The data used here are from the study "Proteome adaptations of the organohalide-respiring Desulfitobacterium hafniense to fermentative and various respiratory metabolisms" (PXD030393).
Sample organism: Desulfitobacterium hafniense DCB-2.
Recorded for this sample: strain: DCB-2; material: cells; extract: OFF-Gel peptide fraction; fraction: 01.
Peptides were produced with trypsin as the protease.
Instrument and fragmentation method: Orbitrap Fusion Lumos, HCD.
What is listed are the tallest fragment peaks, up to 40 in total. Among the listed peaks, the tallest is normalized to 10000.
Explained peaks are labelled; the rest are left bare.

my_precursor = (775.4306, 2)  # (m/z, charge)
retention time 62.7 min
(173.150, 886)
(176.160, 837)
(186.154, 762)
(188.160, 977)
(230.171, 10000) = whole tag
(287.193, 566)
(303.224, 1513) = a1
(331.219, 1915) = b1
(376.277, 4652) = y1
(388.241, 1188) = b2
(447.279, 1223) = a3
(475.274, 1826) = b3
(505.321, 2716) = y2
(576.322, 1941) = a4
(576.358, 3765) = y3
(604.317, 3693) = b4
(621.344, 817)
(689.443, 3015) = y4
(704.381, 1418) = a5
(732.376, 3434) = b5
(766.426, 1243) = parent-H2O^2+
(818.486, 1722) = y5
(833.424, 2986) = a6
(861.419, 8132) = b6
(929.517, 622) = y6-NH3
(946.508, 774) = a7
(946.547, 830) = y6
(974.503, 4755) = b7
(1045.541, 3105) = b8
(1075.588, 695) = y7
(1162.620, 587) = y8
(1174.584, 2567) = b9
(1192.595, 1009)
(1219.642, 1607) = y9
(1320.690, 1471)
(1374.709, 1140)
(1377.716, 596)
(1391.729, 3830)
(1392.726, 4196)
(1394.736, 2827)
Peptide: [TMT6plex]-TGSEQELAEK[TMT6plex]
Match confidence: 0.99
Calculated mass: 1548.8401 Da
Intensity explained: 78%
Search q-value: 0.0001
Source protein: ParB-like partition protein (Dhaf_4953, B8G0K9)
Protein positions: 100-109
Protein's organism: Desulfitobacterium hafniense
Precursor neutral mass: 1548.847 Da
Residues whose order the peaks leave open: none